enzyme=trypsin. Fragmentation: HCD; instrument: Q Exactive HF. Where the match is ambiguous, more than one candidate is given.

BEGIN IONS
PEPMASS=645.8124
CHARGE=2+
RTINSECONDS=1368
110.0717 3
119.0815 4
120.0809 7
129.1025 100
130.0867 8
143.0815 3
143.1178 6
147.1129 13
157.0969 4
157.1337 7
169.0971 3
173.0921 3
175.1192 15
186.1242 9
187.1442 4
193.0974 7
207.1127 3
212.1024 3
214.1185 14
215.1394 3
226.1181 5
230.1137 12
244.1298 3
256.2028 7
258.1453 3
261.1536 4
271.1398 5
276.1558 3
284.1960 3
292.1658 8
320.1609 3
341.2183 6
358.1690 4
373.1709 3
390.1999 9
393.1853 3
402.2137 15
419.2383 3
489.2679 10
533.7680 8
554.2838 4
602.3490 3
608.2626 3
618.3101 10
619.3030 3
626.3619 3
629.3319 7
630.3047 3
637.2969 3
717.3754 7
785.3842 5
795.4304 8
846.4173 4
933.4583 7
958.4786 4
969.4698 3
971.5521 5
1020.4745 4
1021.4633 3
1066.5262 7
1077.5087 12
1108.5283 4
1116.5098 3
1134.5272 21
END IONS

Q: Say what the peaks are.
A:
y1 +K	147.1129
y2 +E	276.1558
y3 +N	390.1999
y4 +V	489.2679
y5 +E	618.3101
y6 +V	717.3754
y7 +E	846.4173
y8 +S	933.4583
y9 +S	1020.4745
y10 +G	1077.5087
y11 +G	1134.5272
b1 +[Carbamidomethyl]-V	157.0969
b2 +G	214.1185
b3 +G	271.1398
b4 +S	358.1690
y1-NH3	130.0867
y2-H2O	258.1453
y3-NH3	373.1709
y11-H2O	1116.5098
a1	129.1025
a2	186.1242
p-NH3++	637.2969

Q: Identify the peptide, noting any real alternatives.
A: [Carbamidomethyl]-VGGSSEVEVNEK
Probability correct: 85%

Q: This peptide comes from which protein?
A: Heat shock protein 60 (GEV33_008105, A0A8J6LIB0), residues 175 to 186.

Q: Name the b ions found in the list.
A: b1, b2, b3 and b4.